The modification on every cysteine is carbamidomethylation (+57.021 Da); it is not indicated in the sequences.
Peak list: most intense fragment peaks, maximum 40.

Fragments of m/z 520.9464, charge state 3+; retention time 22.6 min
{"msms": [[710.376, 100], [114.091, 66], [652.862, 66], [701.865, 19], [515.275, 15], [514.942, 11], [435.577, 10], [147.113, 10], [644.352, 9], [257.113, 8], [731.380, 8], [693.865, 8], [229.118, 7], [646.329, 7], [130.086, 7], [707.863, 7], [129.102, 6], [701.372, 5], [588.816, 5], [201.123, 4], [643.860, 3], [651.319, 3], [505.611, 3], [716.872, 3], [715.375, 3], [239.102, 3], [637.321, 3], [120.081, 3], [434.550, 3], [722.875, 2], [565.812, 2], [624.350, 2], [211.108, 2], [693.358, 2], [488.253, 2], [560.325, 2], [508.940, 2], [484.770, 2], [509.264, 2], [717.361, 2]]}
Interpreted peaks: 114.091 is a1; 120.081 is imm F; 129.102 is y1-H2O; 130.086 is y1-NH3; 147.113 is y1; 229.118 is a2; 239.102 is b2-H2O; 257.113 is b2; 435.577 is y11 3+; 514.942 is prec-H2O 3+; 515.275 is prec-NH3 3+; 560.325 is y9 2+; 624.350 is y10 2+; 643.860 is y11-H2O 2+; 644.352 is y11-NH3 2+; 651.319 is b11 2+; 652.862 is y11 2+; 701.372 is y12-H2O 2+; 701.865 is y12-NH3 2+; 707.863 is b12 2+; 710.376 is y12 2+
Possible peptides: {"(+42.01)-VDGQRFGQNRTIK": "very strong, 99%"}
Calculated monoisotopic mass: 1559.8168 Da
Share of listed intensity explained: 85%
Source protein: CB1 cannabinoid receptor-interacting protein 1 (CNRIP1, Q96F85)
Residues: 27-39
Taxon: Homo sapiens

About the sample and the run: organism=Homo sapiens. Peptides were generated by digestion with trypsin. Ions fragmented via HCD.